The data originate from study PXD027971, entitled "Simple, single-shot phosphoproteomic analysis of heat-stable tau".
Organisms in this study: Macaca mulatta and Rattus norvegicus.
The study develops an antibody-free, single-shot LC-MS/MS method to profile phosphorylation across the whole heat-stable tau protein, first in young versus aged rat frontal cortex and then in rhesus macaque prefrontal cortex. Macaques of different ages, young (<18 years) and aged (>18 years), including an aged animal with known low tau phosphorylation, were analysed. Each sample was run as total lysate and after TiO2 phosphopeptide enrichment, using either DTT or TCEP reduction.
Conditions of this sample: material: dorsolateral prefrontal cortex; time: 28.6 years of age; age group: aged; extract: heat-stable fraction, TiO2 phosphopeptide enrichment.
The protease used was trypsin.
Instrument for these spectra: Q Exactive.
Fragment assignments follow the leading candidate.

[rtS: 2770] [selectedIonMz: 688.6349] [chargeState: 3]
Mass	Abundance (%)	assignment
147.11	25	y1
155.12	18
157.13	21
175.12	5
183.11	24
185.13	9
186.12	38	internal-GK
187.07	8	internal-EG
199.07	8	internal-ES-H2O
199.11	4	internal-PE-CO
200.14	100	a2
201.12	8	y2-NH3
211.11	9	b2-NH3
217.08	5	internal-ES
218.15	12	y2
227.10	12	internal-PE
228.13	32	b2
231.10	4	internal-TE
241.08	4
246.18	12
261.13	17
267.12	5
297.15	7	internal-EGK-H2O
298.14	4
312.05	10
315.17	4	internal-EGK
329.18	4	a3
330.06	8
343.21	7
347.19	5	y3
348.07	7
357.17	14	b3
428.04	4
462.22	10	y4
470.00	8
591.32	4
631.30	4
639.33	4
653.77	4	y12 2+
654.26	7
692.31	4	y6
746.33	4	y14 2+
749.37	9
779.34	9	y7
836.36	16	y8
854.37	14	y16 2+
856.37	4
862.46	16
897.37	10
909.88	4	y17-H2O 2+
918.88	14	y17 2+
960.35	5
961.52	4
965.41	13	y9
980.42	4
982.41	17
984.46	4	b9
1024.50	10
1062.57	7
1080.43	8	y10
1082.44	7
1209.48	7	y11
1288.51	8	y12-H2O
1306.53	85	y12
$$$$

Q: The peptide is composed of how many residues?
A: 19 residues long.

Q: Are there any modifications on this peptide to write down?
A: No, nothing to report.

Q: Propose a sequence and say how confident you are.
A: {"NLESEGKPEDEGSTEDEAK": 0.99}

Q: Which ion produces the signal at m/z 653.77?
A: At m/z 653.77 the ion is y12 2+, which denotes the last 12 residues (PEDEGSTEDEAK), charge 2+.

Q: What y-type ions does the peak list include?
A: y1, y2, y3, y4, y6, y7, y8, y9, y10, y11, y12, y14, y16 and y17.

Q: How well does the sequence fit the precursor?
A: Calculation gives m/z 688.6344, hence an error of +0.7 ppm.